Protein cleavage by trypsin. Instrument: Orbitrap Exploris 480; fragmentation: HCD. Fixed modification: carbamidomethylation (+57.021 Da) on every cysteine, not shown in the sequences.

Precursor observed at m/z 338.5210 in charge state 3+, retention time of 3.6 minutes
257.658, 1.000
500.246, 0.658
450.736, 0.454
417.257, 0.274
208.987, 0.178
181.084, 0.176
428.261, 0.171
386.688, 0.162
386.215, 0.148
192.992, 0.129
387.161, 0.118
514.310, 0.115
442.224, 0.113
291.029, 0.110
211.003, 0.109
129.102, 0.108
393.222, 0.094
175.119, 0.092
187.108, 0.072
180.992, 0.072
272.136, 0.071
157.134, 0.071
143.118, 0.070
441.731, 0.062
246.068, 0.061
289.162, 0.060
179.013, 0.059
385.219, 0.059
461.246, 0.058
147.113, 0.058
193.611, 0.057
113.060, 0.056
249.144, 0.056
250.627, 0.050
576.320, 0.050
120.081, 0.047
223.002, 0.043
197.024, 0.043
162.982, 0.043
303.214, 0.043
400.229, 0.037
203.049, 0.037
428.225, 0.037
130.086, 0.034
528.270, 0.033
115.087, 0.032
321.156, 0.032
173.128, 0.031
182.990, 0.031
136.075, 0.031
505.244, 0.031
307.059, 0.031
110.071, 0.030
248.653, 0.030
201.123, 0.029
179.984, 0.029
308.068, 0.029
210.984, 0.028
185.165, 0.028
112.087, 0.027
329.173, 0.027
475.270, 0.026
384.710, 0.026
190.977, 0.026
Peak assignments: 147.113 = y(1) +K; 303.214 = y(2) +R; 417.257 = y(3) +N; 514.310 = y(4) +P; 257.658 = y(4)^2+; 393.222 = y(6)^2+ +RD; 450.736 = y(7)^2+ +D; 385.219 = b(3) +LDR; 500.246 = b(4) +D; 250.627 = b(4)^2+; 129.102 = y(1)-18; 130.086 = y(1)-17; 400.229 = y(3)-17; 249.144 = y(4)-17^2+; 384.710 = y(6)-17^2+; 441.731 = y(7)-18^2+; 442.224 = y(7)-17^2+; 201.123 = a(2); 272.136 = int(DR); 387.161 = int(DRD); 112.087 = R-17 immonium
Potential peptides:
1) LDRDPNRK | 99%
Chemical formula: C41H72N16O14
Calculated mass: 1012.5414 Da
Intensity explained: 56%
From protein: Small ribosomal subunit protein uS4 (rpsD, A0A2A2UBY9)
Residues: 180-187
Taxon: Streptomyces albidoflavus
Measured neutral mass: 1012.541 Da
Order taken from the database: none